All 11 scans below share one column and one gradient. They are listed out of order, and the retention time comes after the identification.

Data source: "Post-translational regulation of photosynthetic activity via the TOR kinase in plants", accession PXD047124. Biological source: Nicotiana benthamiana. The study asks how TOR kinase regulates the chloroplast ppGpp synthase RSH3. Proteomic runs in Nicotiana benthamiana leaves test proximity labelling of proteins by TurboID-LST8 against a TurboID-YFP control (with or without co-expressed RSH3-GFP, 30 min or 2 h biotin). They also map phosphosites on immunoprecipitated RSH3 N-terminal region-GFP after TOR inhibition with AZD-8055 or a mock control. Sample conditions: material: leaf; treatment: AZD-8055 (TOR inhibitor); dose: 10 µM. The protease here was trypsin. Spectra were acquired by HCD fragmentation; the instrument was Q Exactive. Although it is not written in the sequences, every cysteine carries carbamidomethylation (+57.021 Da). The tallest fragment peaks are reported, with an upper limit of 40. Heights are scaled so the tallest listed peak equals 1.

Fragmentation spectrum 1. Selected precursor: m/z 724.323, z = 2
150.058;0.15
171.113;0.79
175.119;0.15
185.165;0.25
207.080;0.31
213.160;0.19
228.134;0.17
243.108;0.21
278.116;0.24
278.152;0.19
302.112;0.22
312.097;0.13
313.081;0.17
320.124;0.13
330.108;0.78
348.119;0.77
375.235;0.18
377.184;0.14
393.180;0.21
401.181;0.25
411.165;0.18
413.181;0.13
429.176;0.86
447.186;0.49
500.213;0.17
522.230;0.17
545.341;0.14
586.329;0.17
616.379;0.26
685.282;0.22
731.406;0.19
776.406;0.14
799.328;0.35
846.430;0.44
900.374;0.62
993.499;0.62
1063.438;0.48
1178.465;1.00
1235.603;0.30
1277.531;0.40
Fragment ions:
* 278.152 = y2
* 393.180 = y3
* 685.282 = y5
* 799.328 = y6
* 900.374 = y7
* 1063.438 = y8
* 1178.465 = y9
* 1277.531 = y10
* 171.113 = b2
Best match: GIVDYTNYEDMK
Conf.: 0.99
Recorded at 28.2 min

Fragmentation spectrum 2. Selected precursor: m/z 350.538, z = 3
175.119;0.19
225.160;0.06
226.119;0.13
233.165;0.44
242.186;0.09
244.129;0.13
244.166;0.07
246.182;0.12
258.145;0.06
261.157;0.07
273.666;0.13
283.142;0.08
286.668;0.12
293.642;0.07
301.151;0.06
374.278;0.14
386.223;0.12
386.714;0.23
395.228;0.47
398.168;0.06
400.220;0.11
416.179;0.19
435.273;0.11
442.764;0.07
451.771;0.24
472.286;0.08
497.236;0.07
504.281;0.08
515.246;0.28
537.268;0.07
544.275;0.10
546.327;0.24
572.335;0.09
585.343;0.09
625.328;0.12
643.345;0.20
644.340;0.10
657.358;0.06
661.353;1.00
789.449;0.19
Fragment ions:
* 246.182 = y2
* 374.278 = y3
* 546.327 = y5
* 273.666 = y5++
* 661.353 = y6
* 789.449 = y7
* 395.228 = y7++
* 451.771 = y8++
* 261.157 = b2
* 504.281 = b4
* 643.345 = y6-H2O
* 386.223 = y7-H2O++
* 386.714 = y7-NH3++
* 442.764 = y8-H2O++
* 244.129 = b4-NH3++
* 544.275 = b5-NH3
* 233.165 = a2
* 242.186 = LK internal
* 301.151 = KDG internal
* 400.220 = GDKV internal
* 416.179 = KDGD internal
Best match: FLKDGDKVK
Conf.: 0.99
Recorded at 10.5 min

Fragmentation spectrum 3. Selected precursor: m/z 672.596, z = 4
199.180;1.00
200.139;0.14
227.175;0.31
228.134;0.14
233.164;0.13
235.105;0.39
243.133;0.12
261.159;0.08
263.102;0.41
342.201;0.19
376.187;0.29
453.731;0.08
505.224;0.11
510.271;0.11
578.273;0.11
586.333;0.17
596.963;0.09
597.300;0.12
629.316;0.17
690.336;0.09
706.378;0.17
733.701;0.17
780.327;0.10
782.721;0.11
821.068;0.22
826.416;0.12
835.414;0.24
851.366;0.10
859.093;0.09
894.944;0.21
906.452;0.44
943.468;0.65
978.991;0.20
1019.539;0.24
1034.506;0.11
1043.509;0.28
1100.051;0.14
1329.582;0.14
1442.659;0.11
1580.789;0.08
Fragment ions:
* 578.273 = y5
* 706.378 = y6
* 835.414 = y7
* 906.452 = y8
* 453.731 = y8++
* 1019.539 = y9
* 510.271 = y9++
* 1580.789 = y14
* 826.416 = y15++
* 894.944 = y16++
* 596.963 = y16+++
* 943.468 = y17++
* 629.316 = y17+++
* 978.991 = y18++
* 1043.509 = y19++
* 1100.051 = y20++
* 733.701 = y20+++
* 782.721 = y21+++
* 821.068 = y22+++
* 227.175 = b2
* 342.201 = b3
* 1034.506 = y19-H2O++
* 199.180 = a2
* 233.164 = FL-CO internal
* 243.133 = LE internal
* 261.159 = FL internal
* 263.102 = DF internal
* 376.187 = LDF internal
* 597.300 = y16+++ M+1
Best match: LLDFLEAPHAMTSELLAEKEQSSK
Conf.: 0.99
Recorded at 40.0 min

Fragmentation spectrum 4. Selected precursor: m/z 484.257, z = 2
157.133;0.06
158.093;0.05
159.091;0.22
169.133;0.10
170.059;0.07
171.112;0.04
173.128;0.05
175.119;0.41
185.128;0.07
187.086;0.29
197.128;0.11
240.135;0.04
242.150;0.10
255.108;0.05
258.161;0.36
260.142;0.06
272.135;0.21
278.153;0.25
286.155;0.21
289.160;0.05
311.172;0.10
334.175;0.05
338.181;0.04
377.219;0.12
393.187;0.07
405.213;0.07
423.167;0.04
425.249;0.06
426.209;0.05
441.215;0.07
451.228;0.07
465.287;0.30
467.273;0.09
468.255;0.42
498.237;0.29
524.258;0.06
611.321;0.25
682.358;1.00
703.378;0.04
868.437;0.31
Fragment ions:
* 278.153 = y2
* 441.215 = y3
* 498.237 = y4
* 611.321 = y5
* 682.358 = y6
* 868.437 = y7
* 286.155 = b2
* 260.142 = y2-H2O
* 426.209 = y7-NH3++
* 258.161 = a2
* 157.133 = AI-CO internal
* 171.112 = IG internal
* 185.128 = AI internal
* 242.150 = AIG internal
* 334.175 = IGY internal
* 405.213 = AIGY internal
* 159.091 = imm(W)
Best match: VWAIGYMK
Conf.: 0.99
Recorded at 29.0 min

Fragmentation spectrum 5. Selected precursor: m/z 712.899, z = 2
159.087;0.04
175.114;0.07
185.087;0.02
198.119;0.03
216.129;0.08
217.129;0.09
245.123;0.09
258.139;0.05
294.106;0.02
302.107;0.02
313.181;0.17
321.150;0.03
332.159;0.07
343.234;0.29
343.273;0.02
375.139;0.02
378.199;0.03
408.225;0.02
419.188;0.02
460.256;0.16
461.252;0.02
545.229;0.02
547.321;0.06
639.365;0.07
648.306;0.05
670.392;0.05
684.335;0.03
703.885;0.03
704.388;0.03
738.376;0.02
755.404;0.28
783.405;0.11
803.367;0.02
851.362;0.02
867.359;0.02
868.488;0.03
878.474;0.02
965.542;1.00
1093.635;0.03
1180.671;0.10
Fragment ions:
* 755.404 = y7
* 868.488 = y8
* 965.542 = y9
* 1093.635 = y10
* 547.321 = y10++
* 1180.671 = y11
* 639.365 = y12++
* 332.159 = b3
* 460.256 = b4
* 670.392 = b6
* 738.376 = y7-NH3
* 704.388 = precursor-NH3++
Best match: FPSKPLPPSEAVR
Conf.: 0.99
Recorded at 17.3 min

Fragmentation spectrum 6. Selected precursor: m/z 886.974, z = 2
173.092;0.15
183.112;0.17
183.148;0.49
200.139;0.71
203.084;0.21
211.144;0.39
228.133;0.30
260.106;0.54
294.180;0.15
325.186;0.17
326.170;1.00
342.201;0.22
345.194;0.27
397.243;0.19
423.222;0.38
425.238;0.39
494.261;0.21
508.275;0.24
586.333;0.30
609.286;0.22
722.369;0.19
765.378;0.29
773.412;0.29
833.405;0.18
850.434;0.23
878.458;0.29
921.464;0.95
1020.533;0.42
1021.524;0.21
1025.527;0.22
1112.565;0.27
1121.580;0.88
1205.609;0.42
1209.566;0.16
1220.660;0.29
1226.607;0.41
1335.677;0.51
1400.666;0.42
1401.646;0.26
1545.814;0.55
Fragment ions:
* 294.180 = y2
* 423.222 = y3
* 494.261 = y4
* 609.286 = y5
* 722.369 = y6
* 850.434 = y7
* 921.464 = y8
* 1020.533 = y9
* 1121.580 = y10
* 1335.677 = y12
* 1545.814 = y14
* 773.412 = y14++
* 228.133 = b2
* 325.186 = b3
* 833.405 = y7-NH3
* 200.139 = a2
* 878.458 = precursor-NH3++
* 183.148 = LP-CO internal
* 211.144 = LP internal
* 326.170 = PLD internal
* 425.238 = PLDV internal
Best match: NLPLDVTVAQLDAEFK
Conf.: 0.99
Recorded at 45.1 min

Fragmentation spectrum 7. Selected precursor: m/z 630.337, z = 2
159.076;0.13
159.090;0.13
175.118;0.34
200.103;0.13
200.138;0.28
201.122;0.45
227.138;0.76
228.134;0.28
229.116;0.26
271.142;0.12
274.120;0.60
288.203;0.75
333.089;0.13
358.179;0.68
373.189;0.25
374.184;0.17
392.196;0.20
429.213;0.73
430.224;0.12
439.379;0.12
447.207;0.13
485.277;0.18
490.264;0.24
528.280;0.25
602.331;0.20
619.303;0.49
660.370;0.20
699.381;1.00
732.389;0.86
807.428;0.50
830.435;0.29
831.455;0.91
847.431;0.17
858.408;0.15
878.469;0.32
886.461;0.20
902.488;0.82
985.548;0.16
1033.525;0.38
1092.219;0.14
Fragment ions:
* 175.118 = y1
* 288.203 = y2
* 490.264 = y4
* 619.303 = y5
* 732.389 = y6
* 831.455 = y7
* 902.488 = y8
* 1033.525 = y9
* 227.138 = b2
* 358.179 = b3
* 429.213 = b4
* 528.280 = b5
* 201.122 = DL-CO internal
* 229.116 = DL internal
Best match: (+42.01)-ALMAVLESDLR
Conf.: 0.99
Recorded at 58.0 min

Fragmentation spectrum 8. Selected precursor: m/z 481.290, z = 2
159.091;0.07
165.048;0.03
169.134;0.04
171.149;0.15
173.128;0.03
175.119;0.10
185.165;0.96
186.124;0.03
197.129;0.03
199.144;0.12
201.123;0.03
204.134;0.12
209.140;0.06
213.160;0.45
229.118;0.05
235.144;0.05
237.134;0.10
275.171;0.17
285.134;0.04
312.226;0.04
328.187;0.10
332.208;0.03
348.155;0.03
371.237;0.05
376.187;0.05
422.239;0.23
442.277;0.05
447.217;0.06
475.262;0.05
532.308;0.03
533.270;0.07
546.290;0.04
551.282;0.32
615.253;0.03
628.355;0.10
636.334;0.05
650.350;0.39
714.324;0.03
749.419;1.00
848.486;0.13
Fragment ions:
* 204.134 = y2
* 275.171 = y3
* 422.239 = y4
* 551.282 = y5
* 650.350 = y6
* 749.419 = y7
* 848.486 = y8
* 213.160 = b2
* 312.226 = b3
* 186.124 = y2-H2O
* 533.270 = y5-H2O
* 185.165 = a2
* 171.149 = VV-CO internal
* 199.144 = VV internal
* 201.123 = VE-CO internal
* 229.118 = VE internal
* 328.187 = VVE internal
* 348.155 = EFA internal
* 376.187 = VEF internal
Best match: LVVVEFAGK
Conf.: 0.99
Recorded at 25.0 min

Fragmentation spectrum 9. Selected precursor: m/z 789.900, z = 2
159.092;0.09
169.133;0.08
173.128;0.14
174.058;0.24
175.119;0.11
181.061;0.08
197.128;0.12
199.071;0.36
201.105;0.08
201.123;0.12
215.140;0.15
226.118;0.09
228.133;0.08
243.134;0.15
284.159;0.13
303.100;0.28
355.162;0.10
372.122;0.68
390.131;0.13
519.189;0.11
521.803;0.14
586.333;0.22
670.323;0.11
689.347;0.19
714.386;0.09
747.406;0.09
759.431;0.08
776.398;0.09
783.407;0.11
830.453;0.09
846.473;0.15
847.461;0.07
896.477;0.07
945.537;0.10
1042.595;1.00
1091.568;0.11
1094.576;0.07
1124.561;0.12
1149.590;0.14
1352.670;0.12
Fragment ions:
* 747.406 = y6
* 846.473 = y7
* 945.537 = y8
* 1042.595 = y9
* 521.803 = y9++
* 174.058 = b1
* 303.100 = b2
* 390.131 = b3
* 586.333 = y10-H2O++
* 372.122 = b3-H2O
* 519.189 = b4-H2O
* 169.133 = PV-CO internal
* 197.128 = PV internal
* 215.140 = EL-CO internal
* 243.134 = EL internal
* 670.323 = PVVNME internal
Best match: (+42.01)-MESFPVVNMELLK
Conf.: 0.99
Recorded at 53.4 min

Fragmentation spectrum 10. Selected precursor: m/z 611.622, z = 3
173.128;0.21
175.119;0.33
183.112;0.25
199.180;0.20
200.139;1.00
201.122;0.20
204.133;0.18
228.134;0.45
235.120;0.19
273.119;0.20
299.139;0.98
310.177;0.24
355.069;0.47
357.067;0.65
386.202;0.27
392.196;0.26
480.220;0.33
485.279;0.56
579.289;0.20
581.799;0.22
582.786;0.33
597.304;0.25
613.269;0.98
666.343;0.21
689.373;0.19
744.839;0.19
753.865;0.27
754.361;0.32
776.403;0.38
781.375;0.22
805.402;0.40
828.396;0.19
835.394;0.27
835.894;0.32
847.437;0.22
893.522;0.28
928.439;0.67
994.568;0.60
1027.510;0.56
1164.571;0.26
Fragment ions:
* 310.177 = y2
* 666.343 = y5
* 781.375 = y6
* 928.439 = y7
* 1027.510 = y8
* 1164.571 = y9
* 582.786 = y9++
* 753.865 = y12++
* 835.394 = y13++
* 299.139 = a2
* 480.220 = NDLH internal
* 754.361 = y12++ M+1
* 835.894 = y13++ M+1
Best match: YYNDLHVFDLDQYK
Conf.: 0.99
Recorded at 35.8 min

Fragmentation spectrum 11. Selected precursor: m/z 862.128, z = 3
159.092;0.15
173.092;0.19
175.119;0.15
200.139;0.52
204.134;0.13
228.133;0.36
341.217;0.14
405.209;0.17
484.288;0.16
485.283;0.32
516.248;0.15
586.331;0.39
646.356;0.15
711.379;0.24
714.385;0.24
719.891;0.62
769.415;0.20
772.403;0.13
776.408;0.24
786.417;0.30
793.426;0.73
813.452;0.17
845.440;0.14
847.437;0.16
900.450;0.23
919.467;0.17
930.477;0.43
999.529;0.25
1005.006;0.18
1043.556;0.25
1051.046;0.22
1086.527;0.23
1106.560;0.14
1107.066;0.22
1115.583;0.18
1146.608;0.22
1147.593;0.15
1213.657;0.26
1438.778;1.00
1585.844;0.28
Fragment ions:
* 204.134 = y2
* 405.209 = y4
* 646.356 = y6
* 793.426 = y7
* 930.477 = y8
* 1043.556 = y9
* 1213.657 = y11
* 1438.778 = y13
* 719.891 = y13++
* 1585.844 = y14
* 1051.046 = y19++
* 786.417 = y21+++
* 228.133 = b2
* 484.288 = b4
* 769.415 = b7
* 900.450 = b8
* 999.529 = b9
* 1146.608 = b10
* 1147.593 = b20++
* 711.379 = y13-NH3++
* 1106.560 = y20-NH3++
* 200.139 = a2
* 1107.066 = y20-NH3++ M+1
Best match: NLKQGDIMVFPQGLLHFQINSGK
Conf.: 0.99
Recorded at 43.0 min